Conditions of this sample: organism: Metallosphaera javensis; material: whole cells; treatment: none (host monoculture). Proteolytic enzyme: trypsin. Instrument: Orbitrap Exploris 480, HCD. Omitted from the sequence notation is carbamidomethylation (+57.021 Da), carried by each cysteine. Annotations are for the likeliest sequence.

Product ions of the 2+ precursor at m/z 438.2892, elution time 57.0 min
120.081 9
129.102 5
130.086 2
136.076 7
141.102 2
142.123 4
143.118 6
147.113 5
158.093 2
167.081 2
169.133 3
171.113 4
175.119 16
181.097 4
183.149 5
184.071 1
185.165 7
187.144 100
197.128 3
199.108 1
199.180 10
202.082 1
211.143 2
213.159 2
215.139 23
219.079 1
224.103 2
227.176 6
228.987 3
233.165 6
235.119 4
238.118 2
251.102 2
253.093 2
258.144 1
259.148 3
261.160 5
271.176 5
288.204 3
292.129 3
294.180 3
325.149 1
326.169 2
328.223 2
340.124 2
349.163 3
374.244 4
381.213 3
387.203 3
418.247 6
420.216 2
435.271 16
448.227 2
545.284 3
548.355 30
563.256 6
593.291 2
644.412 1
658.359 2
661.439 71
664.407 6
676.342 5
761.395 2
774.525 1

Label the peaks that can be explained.
175.12: y1, 288.20: y2, 435.27: y3, 548.36: y4, 661.44: y5, 774.53: y6, 215.14: b2, 328.22: b3, 158.09: y1-NH3, 271.18: y2-NH3, 418.25: y3-NH3, 644.41: y5-NH3, 197.13: b2-H2O, 187.14: a2, 199.18: int. II-CO, 227.18: int. II, 233.17: int. IF-CO, 261.16: int. IF, 374.24: int. IIF, 120.08: immonium F

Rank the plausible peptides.
1. TIIIFIR (0.99)

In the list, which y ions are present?
y1, y2, y3, y4, y5 and y6.